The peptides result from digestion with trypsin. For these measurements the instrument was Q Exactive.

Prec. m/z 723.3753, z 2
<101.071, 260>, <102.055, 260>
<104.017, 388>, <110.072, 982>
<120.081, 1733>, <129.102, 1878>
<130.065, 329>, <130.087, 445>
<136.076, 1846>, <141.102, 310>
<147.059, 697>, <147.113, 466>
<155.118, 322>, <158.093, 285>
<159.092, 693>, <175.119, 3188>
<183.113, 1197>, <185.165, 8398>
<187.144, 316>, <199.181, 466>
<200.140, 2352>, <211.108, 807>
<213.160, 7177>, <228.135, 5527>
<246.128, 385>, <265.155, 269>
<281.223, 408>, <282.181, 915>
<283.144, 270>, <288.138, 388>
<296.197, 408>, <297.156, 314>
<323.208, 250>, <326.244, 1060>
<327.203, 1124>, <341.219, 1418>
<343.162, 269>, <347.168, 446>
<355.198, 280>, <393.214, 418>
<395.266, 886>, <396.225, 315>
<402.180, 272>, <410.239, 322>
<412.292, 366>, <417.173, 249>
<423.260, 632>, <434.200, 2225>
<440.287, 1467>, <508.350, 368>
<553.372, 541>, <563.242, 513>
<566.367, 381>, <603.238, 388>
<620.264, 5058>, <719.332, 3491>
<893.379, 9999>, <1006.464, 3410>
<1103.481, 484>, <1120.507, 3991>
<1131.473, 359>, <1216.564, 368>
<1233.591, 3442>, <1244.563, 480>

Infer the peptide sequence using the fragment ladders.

A neutral mass of 1444.736 Da follows from the precursor at m/z 723.3753 with charge 2+.

y ions: C-terminus first, starting mass water plus a proton (19.018):
y1 175.119: +156.101 = R
y3 347.168: +172.049 = tentatively D + G, order unknown
y4 434.200: +87.032 = S
y5 563.242: +129.042 = E
y6 620.264: +57.022 = G
y7 719.332: +99.068 = V
y(n) 893.379: +174.047 = perhaps S + S
y(n) 1006.464: +113.085 = L/I
y(n) 1120.507: +114.043 = N
y(n) 1233.591: +113.084 = L/I
From: last y ion; to: whole peptide (MH+); difference: 212.15 = tentatively L/I + V, order unknown

b ions read from the N-terminal end; the starting point is a proton (1.007):
b2 213.160: +212.153 = tentatively L/I + V, order unknown
b3 326.244: +113.084 = L/I
b4 440.287: +114.043 = N
b5 553.372: +113.085 = L/I

That gives {212.153}LNL{174.047}VGES{172.049}R; these steps do not settle the rest. Any L could be I.

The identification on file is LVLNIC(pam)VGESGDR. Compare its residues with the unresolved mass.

LV weighs 212.152, for the gap of 212.153.
C(pam) weighs 174.046, for the gap of 174.047.
GD weighs 172.048, for the gap of 172.049.
Whole peptide: calculated 1444.734 Da, measured 1444.736.

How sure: 90%
Fragment ions: 102.055 imm E, 158.093 y(1)-NH3, 175.119 y(1), 185.165 a(2), 200.140 internal LN-CO, 213.160 b(2), 228.135 internal LN, 288.138 internal IC(pam), 326.244 b(3), 327.203 internal VLN, 341.219 internal LNI, 347.168 y(3), 402.180 internal NIC(pam), 412.292 a(4), 417.173 y(4)-NH3, 423.260 b(4)-NH3, 434.200 y(4), 440.287 b(4), 553.372 b(5), 563.242 y(5), 603.238 y(6)-NH3, 620.264 y(6), 719.332 y(7), 893.379 y(8), 1006.464 y(9), 1103.481 y(10)-NH3, 1120.507 y(10), 1216.564 y(11)-NH3, 1233.591 y(11)